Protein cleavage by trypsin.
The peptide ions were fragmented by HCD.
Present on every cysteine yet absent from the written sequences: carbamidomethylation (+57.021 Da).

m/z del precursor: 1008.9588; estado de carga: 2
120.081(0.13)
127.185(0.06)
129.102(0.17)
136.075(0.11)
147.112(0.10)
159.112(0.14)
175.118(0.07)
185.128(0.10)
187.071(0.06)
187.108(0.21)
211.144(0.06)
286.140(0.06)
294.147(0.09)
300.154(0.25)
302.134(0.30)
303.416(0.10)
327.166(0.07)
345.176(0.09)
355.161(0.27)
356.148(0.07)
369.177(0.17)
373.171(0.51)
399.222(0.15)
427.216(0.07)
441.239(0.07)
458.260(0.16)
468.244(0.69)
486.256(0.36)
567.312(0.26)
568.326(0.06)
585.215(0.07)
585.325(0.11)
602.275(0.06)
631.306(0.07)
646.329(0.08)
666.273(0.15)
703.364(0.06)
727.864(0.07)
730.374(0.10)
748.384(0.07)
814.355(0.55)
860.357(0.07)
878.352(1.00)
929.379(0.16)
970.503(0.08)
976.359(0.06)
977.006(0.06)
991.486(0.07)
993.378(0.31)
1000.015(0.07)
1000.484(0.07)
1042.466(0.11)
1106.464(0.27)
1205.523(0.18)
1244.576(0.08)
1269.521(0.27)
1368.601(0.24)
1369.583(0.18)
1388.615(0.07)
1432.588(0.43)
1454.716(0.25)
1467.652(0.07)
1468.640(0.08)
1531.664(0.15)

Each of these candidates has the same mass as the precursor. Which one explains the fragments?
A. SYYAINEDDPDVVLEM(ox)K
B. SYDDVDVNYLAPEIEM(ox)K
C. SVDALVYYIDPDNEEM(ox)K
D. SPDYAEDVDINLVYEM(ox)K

Best fit: C
Matched b and y ions stand at 2 for A, 2 for B, 15 for C and 2 for D.

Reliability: 0.99
Identified fragments: 147.112 [y1], 294.147 [y2], 666.273 [y5], 878.352 [y7], 993.378 [y8], 1106.464 [y9], 1269.521 [y10], 1432.588 [y11], 1531.664 [y12], 187.108 [b2], 302.134 [b3], 373.171 [b4], 486.256 [b5], 585.325 [b6], 748.384 [b7], 129.102 [y1-H2O], 602.275 [y5-CH4SO], 929.379 [y8-CH4SO], 976.359 [y8-NH3], 1042.466 [y9-CH4SO], 1205.523 [y10-CH4SO], 1467.652 [y12-CH4SO], 814.355 [y13-NH3^2], 355.161 [b4-H2O], 468.244 [b5-H2O], 567.312 [b6-H2O], 730.374 [b7-H2O], 159.112 [a2], 345.176 [a4], 458.260 [a5], 185.128 [internal AL], 187.071 [internal DA], 286.140 [internal VDA], 300.154 [internal DAL], 399.222 [internal VDAL], 585.215 [internal PDNEE], 136.075 [imm Y]